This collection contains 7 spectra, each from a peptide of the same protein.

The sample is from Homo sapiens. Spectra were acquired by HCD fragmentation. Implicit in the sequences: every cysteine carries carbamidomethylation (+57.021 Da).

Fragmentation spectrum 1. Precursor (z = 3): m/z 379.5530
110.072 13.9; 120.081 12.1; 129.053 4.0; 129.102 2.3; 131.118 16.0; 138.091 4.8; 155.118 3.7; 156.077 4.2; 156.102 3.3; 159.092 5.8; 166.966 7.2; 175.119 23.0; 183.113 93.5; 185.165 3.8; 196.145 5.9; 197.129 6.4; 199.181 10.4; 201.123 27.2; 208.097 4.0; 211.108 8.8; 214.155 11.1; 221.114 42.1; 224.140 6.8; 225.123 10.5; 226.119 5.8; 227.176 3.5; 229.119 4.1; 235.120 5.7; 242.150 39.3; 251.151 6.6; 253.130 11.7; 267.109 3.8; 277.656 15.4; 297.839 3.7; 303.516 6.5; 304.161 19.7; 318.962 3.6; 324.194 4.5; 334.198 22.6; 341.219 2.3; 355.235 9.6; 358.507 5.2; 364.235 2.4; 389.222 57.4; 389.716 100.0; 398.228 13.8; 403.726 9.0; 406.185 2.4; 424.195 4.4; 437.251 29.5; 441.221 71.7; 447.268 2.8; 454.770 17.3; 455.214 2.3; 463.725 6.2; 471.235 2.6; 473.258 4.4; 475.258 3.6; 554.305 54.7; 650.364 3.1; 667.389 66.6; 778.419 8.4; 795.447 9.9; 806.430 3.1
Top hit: EVLQLIHER [secure]
Annotation:
  175.119 y1 +R
  304.161 y2 +E
  441.221 y3 +H
  221.114 y3^2
  554.305 y4 +I
  277.656 y4^2
  667.389 y5 +L
  334.198 y5^2
  795.447 y6 +Q
  398.228 y6^2
  454.770 y7^2 +L
  303.516 y7^3
  229.119 b2 +EV
  424.195 y3-NH3
  650.364 y5-NH3
  778.419 y6-NH3
  389.222 y6-H2O^2
  389.716 y6-NH3^2
  211.108 b2-H2O
  324.194 b3-H2O
  473.258 b8-NH3^2
  201.123 a2
  199.181 internal LI-CO
  214.155 internal LQ-CO
  227.176 internal LI
  242.150 internal LQ
  251.151 internal IH
  267.109 internal HE
  341.219 internal VLQ
  355.235 internal LQL
  364.235 internal LIH
  110.072 H immonium

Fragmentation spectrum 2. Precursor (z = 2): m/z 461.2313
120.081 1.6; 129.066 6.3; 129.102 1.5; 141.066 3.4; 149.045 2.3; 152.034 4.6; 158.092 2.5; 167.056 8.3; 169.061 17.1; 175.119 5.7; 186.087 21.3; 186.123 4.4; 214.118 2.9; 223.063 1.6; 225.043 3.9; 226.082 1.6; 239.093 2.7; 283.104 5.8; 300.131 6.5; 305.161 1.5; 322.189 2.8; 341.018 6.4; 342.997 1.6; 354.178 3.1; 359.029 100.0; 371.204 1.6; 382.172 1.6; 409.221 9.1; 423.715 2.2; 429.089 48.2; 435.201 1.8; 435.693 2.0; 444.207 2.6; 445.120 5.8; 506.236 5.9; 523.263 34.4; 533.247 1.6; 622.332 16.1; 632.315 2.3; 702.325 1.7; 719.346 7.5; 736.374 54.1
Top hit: GQNVNSFR [secure]
Annotation:
  175.119 y1 +R
  322.189 y2 +F
  409.221 y3 +S
  523.263 y4 +N
  622.332 y5 +V
  736.374 y6 +N
  186.087 b2 +GQ
  300.131 b3 +N
  305.161 y2-NH3
  506.236 y4-NH3
  719.346 y6-NH3
  423.715 y7-H2O^2
  169.061 b2-NH3
  283.104 b3-NH3
  382.172 b4-NH3
  158.092 a2
  186.123 internal NV-CO
  214.118 internal NV
  120.081 F immonium

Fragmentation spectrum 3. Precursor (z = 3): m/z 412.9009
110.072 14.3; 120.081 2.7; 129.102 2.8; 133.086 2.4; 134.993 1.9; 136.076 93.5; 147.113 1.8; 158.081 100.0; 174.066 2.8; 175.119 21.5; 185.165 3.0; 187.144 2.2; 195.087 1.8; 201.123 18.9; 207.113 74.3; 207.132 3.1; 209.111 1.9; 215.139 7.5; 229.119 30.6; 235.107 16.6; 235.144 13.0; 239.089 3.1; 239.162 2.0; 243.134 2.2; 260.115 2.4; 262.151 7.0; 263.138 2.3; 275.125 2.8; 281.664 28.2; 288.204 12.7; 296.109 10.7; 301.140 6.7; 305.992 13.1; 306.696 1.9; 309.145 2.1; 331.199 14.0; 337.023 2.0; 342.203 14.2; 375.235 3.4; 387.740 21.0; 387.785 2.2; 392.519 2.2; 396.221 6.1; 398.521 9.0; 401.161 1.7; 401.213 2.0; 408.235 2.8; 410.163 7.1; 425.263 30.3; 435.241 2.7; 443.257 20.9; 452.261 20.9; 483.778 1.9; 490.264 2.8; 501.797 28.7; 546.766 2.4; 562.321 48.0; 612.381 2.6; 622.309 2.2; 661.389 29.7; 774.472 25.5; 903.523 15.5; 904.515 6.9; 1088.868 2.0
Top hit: AYVELVHHIR [secure]
Annotation:
  175.119 y1 +R
  288.204 y2 +I
  425.263 y3 +H
  562.321 y4 +H
  281.664 y4^2
  661.389 y5 +V
  331.199 y5^2
  774.472 y6 +L
  387.740 y6^2
  903.523 y7 +E
  452.261 y7^2
  501.797 y8^2 +V
  235.107 b2 +AY
  408.235 y3-NH3
  443.257 y7-H2O^2
  207.113 a2
  201.123 internal VE-CO
  215.139 internal EL-CO
  229.119 internal VE
  235.144 internal YV-CO
  243.134 internal EL
  263.138 internal YV
  275.125 internal HH
  342.203 internal VEL
  110.072 H immonium
  136.076 Y immonium

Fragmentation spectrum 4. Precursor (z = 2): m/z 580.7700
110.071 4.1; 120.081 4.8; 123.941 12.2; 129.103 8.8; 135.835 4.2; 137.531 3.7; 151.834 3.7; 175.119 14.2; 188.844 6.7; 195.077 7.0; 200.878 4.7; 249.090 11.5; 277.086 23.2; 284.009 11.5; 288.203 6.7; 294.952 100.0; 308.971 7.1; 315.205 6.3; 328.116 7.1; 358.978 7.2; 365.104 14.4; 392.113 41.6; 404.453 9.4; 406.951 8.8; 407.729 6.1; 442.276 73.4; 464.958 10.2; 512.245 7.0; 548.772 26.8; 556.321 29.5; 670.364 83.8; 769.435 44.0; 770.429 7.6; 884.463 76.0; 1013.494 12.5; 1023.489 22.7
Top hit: M[+15.9949]EDVNNPGLR [probable]
Annotation:
  175.119 y1 +R
  288.203 y2 +L
  442.276 y4 +PG
  556.321 y5 +N
  670.364 y6 +N
  769.435 y7 +V
  884.463 y8 +D
  1013.494 y9 +E
  277.086 b2 +M[+15.9949]E
  392.113 b3 +D
  328.116 b3-CH4SO
  249.090 a2
  548.772 precursor-CH4SO^2

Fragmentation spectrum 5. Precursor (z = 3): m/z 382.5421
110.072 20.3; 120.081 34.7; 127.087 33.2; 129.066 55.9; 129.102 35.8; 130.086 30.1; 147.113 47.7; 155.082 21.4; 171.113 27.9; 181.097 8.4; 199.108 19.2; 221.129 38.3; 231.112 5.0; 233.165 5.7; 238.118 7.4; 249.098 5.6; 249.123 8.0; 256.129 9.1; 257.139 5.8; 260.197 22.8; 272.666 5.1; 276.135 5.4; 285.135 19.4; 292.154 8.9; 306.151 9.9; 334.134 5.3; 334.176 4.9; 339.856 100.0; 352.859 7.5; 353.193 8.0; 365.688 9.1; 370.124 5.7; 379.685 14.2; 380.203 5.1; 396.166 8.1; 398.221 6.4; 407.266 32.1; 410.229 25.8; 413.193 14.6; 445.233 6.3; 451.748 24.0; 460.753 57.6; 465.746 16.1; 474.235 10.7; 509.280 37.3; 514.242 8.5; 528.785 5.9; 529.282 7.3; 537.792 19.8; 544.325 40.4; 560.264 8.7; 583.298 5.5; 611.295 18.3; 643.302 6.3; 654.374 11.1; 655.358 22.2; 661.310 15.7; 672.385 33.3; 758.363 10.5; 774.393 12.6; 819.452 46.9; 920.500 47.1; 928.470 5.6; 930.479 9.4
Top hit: AGPTFQHFLK [secure]
Annotation:
  147.113 y1 +K
  260.197 y2 +L
  407.266 y3 +F
  544.325 y4 +H
  272.666 y4^2
  672.385 y5 +Q
  819.452 y6 +F
  410.229 y6^2
  920.500 y7 +T
  460.753 y7^2
  509.280 y8^2 +P
  339.856 y8^3
  537.792 y9^2 +G
  129.066 b2 +AG
  474.235 b5 +PTF
  129.102 y1-H2O
  130.086 y1-NH3
  655.358 y5-NH3
  451.748 y7-H2O^2
  528.785 y9-H2O^2
  529.282 y9-NH3^2
  127.087 internal GP-CO
  155.082 internal GP
  171.113 internal PT-CO
  181.097 internal PT-H2O
  199.108 internal PT
  221.129 internal TF-CO
  231.112 internal TF-H2O
  238.118 internal GPT-H2O
  249.123 internal TF
  256.129 internal GPT
  257.139 internal HF-CO
  276.135 internal FQ
  285.135 internal HF
  398.221 internal HFL
  413.193 internal FQH
  514.242 internal TFQH
  560.264 internal FQHF
  611.295 internal PTFQH
  758.363 internal PTFQHF
  110.072 H immonium
  120.081 F immonium

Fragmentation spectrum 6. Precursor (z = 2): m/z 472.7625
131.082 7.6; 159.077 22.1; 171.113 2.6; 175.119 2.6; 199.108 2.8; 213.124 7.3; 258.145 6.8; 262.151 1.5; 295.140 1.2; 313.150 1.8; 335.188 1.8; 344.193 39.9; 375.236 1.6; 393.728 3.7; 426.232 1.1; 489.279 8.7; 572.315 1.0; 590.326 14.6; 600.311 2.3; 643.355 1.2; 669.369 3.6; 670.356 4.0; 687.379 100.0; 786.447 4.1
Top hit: SAVPTNLSR [secure]
Annotation:
  175.119 y1 +R
  262.151 y2 +S
  375.236 y3 +L
  489.279 y4 +N
  590.326 y5 +T
  687.379 y6 +P
  344.193 y6^2
  786.447 y7 +V
  393.728 y7^2
  159.077 b2 +SA
  258.145 b3 +V
  572.315 y5-H2O
  669.369 y6-H2O
  670.356 y6-NH3
  335.188 y6-H2O^2
  131.082 a2
  171.113 internal AV
  199.108 internal PT
  295.140 internal PTN-H2O
  313.150 internal PTN
  426.232 internal PTNL

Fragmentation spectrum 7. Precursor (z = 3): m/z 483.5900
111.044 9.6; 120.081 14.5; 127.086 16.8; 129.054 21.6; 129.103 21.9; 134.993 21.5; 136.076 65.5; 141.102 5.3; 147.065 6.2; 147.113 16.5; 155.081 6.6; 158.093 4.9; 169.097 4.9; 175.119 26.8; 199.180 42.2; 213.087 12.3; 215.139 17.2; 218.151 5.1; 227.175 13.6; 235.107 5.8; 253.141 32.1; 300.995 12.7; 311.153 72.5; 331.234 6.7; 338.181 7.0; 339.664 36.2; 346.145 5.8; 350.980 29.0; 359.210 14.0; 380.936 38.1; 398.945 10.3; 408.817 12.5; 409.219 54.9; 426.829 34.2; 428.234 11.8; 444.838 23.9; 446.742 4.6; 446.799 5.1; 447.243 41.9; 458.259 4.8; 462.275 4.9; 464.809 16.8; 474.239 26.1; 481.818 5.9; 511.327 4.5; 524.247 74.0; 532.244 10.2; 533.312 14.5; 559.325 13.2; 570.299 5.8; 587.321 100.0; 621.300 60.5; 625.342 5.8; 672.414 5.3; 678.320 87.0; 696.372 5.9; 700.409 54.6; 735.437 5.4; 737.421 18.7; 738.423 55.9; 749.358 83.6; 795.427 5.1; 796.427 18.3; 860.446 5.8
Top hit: KMVDILAGPDAYR [secure]
Annotation:
  175.119 y1 +R
  338.181 y2 +Y
  409.219 y3 +A
  524.247 y4 +D
  621.300 y5 +P
  311.153 y5^2
  678.320 y6 +G
  339.664 y6^2
  749.358 y7 +A
  359.210 b3 +KMV
  474.239 b4 +D
  587.321 b5 +I
  700.409 b6 +L
  158.093 y1-NH3
  570.299 b5-NH3
  559.325 a5
  672.414 a6
  127.086 internal GP-CO
  155.081 internal GP
  199.180 internal IL-CO
  213.087 internal PD
  227.175 internal IL
  235.107 internal AY
  346.145 internal MVD
  136.076 Y immonium

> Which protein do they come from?
Mitochondrial tRNA methylthiotransferase CDK5RAP1 (CDK5RAP1, Q96SZ6).

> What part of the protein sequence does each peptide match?
AGPTFQHFLK (61-70), KMVDILAGPDAYR (197-209), GQNVNSFR (315-322), SAVPTNLSR (331-339), EVLQLIHER (383-391), AYVELVHHIR (421-430), MEDVNNPGLR (554-563).

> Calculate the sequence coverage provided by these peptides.
11% of the sequence (69 out of 601 residues).